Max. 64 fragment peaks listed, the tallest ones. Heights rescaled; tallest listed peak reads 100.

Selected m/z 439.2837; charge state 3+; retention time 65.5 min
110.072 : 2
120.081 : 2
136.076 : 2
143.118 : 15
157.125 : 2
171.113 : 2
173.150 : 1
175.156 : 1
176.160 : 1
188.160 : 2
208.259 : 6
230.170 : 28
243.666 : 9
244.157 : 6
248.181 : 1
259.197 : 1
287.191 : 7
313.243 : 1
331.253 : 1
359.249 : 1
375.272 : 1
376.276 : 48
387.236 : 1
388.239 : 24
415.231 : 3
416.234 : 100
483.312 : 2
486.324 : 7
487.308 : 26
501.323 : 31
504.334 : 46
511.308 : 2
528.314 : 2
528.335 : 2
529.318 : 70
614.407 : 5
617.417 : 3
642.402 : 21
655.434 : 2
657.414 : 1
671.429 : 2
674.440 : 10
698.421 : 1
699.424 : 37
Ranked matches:
#1 (+229.16)-GEIIGIQK(+229.16) - 0.99
Modified residues: a TMT 6/10/11-plex tag on the N-terminus and a TMT 6/10/11-plex tag on K8
Calculated mass: 1314.8277 Da
Matched intensity: 91%
Bonds covered: 7 of 7
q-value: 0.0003
Observed mass: 1314.829 Da
Marked peaks: y1 at 376.276, y2 at 504.334, y3 at 617.417, y4 at 674.440, b1 at 287.191, b2 at 416.234, b3 at 529.318, b4 at 642.402, b5 at 699.424, y1-17 at 359.249, y2-18 at 486.324, y2-17 at 487.308, y2-17^2 at 244.157, y4-17 at 657.414, b3-18 at 511.308, a1 at 259.197, a2 at 388.239, a3 at 501.323, a4 at 614.407, a5 at 671.429, internal IG-28 at 143.118, internal IG at 171.113, intact tag at 230.170

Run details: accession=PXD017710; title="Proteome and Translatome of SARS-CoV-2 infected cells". The sample was sourced from Homo sapiens. Sample conditions: run type: fraction series; material: cells; fraction: 5. The protease used was trypsin. Which instrument and fragmentation? Q Exactive HF and HCD.